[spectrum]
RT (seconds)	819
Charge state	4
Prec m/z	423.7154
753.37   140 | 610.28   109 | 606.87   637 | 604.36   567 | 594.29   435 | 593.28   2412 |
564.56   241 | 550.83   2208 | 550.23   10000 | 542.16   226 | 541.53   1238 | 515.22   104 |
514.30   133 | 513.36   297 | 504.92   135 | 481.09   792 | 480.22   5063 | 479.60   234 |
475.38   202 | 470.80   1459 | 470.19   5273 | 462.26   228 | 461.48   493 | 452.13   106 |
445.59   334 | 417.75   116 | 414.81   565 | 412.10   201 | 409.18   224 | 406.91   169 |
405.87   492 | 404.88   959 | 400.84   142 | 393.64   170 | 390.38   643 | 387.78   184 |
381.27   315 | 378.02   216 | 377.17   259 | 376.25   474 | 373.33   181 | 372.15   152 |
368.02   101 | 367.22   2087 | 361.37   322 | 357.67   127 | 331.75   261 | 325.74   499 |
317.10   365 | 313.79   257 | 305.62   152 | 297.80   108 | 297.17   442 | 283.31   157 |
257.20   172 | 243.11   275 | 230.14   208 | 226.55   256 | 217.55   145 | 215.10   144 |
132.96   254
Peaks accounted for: {"y1 +K[TMT6plex]": 376.25, "y2 +H": 513.36, "y4²⁺ +EH": 390.38, "y5²⁺ +C[Carbamidomethyl]": 470.19, "y6²⁺ +C[Carbamidomethyl]": 550.23, "y6³⁺": 367.22, "y7²⁺ +L": 606.87, "y7³⁺": 404.88, "b1 +[TMT6plex]-S": 317.10, "b2 +Y": 480.22, "b3 +L": 593.28, "b4 +C[Carbamidomethyl]": 753.37, "y6-H2O²⁺ or y6-NH3²⁺": 541.53, "b2 13C": 481.09, "y2 13C": 514.30, "b3 13C": 594.29}
First choice: [TMT6plex]-SYLC[Carbamidomethyl]C[Carbamidomethyl]EHHK[TMT6plex]
Reliability: very high, 99%
Modifications: a TMT 6/10/11-plex tag on the N-terminus, carbamidomethylation on C4, carbamidomethylation on C5 and a TMT 6/10/11-plex tag on K9; Error: -0.0 ppm; Explained intensity: 69%; Protein: eEF1A lysine and N-terminal methyltransferase (METTL13, Q8N6R0); Organism: Homo sapiens; Measured neutral mass: 1690.832 Da

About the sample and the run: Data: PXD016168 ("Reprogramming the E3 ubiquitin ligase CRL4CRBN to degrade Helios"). Sample organism: Homo sapiens. The digestion used trypsin. Fragment spectra were generated by CID and measured on Orbitrap Fusion Lumos. Expect fragment mass errors of up to 0.5 m/z.